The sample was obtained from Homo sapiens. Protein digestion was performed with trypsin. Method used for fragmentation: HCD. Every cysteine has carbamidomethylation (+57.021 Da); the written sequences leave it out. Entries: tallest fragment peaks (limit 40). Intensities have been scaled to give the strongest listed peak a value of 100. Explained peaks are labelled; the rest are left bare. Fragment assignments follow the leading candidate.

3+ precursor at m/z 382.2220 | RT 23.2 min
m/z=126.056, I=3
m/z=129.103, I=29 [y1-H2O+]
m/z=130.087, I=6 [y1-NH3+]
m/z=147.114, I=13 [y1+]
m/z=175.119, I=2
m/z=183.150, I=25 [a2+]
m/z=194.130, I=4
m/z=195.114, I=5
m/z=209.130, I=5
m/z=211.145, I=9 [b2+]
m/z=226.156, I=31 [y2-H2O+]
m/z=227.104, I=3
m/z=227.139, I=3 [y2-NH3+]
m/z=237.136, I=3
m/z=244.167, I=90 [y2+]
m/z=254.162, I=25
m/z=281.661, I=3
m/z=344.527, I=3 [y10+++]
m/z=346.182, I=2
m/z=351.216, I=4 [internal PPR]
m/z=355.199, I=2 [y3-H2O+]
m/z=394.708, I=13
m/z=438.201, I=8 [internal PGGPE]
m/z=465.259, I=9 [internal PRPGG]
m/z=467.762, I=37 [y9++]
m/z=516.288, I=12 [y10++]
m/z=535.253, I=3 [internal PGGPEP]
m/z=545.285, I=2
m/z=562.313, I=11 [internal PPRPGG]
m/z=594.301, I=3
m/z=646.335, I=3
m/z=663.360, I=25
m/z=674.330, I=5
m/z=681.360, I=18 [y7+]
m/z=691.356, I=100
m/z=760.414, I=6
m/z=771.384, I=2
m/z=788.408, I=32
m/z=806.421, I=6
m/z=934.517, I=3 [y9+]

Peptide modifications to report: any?
No reportable modification.

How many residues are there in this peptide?
The peptide has 11 residues.

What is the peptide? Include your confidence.
LPPRPGGPEPK
Certainty: secure